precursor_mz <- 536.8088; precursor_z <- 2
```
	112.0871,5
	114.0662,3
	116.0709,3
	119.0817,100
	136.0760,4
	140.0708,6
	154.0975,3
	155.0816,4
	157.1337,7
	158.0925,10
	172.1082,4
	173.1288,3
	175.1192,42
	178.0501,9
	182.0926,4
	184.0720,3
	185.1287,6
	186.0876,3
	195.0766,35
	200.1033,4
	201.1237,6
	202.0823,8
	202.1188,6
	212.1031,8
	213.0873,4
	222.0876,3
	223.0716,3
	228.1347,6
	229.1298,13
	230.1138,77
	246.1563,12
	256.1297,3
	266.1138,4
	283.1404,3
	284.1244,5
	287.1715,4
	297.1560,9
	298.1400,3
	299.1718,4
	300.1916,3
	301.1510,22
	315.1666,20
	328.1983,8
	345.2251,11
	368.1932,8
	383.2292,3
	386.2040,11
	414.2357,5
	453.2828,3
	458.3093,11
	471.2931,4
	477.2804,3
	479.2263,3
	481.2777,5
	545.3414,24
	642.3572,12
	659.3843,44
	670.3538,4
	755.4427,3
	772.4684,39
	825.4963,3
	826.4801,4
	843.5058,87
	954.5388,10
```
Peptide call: TQALNSLVAR
Estimated confidence: 99%
Other possibilities: none in contention
PTMs: none | Explained intensity: 72% | Cleavages seen: 8 of 9 | Precursor neutral mass: 1071.603 Da
Annotation: 175.1192 = y1 | 246.1563 = y2 | 345.2251 = y3 | 458.3093 = y4 | 545.3414 = y5 | 659.3843 = y6 | 772.4684 = y7 | 843.5058 = y8 | 230.1138 = b2 | 301.1510 = b3 | 414.2357 = b4 | 158.0925 = y1-NH3 | 229.1298 = y2-NH3 | 328.1983 = y3-NH3 | 642.3572 = y6-NH3 | 755.4427 = y7-NH3 | 825.4963 = y8-H2O | 826.4801 = y8-NH3 | 954.5388 = y9-NH3 | 477.2804 = y9-H2O 2+ | 212.1031 = b2-H2O | 213.0873 = b2-NH3 | 283.1404 = b3-H2O | 284.1244 = b3-NH3 | 202.1188 = a2 | 157.1337 = AL-CO internal | 172.1082 = QA-CO internal | 173.1288 = SL-CO internal | 184.0720 = NS-H2O internal | 185.1287 = AL internal | 200.1033 = QA internal | 201.1237 = SL internal | 202.0823 = NS internal | 228.1347 = LN internal | 297.1560 = LNS-H2O internal | 299.1718 = ALN internal | 300.1916 = SLV internal | 315.1666 = LNS internal | 386.2040 = ALNS internal | 112.0871 = immonium R-NH3

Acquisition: Sample origin: Drosophila melanogaster. Sample conditions: extract: iPOND streptavidin pull-down of EdU-labelled nascent chromatin; multiplexed conditions: EdU pulse and thymidine chase replicates. Peptides were produced with trypsin as the protease. How were the ions fragmented? By HCD.